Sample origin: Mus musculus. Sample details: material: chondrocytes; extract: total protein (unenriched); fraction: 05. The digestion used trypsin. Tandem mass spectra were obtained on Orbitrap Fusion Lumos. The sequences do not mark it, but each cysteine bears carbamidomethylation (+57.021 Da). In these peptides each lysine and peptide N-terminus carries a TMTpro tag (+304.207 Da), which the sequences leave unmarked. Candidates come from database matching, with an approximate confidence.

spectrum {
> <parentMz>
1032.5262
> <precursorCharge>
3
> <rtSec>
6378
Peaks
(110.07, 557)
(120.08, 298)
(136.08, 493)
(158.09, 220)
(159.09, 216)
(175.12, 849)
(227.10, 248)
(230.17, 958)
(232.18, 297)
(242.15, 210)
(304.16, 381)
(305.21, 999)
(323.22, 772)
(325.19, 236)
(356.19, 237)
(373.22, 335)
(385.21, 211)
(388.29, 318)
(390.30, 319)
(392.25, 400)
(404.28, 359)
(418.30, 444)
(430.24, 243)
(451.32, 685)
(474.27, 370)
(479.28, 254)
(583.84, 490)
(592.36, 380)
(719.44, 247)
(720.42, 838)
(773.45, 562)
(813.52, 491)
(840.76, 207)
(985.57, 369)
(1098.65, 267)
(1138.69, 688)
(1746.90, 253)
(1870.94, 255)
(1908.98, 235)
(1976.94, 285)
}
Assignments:
y(1): 175.12
y(3): 373.22
y(4): 474.27
y(7): 813.52
y(9): 985.57
y(10): 1098.65
y(18): 1870.94
b(1): 392.25
b(2): 479.28
b(3): 592.36
b(4): 720.42
y(1)-NH3: 158.09
y(3)-NH3: 356.19
imm(Y): 136.08
intact tag: 305.21
Putative peptide: SSLQYSSPAPGGCGDQTLGDLLLTPTR (confidence 90%)
Modified residues: only the fixed ones | Formula: C126[13C]7H216N34[15N]2O46S | Monoisotopic mass: 3094.5566 Da | Precursor mass error: +0.1 ppm | Explained intensity: 41% | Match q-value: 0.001 | From protein: Trifunctional purine biosynthetic protein adenosine-3 (Gart, Q64737) | Observed mass: 3094.557 Da | Order not shown by the fragments: Y5-A9, P10-T17, G19-D20, P25-T26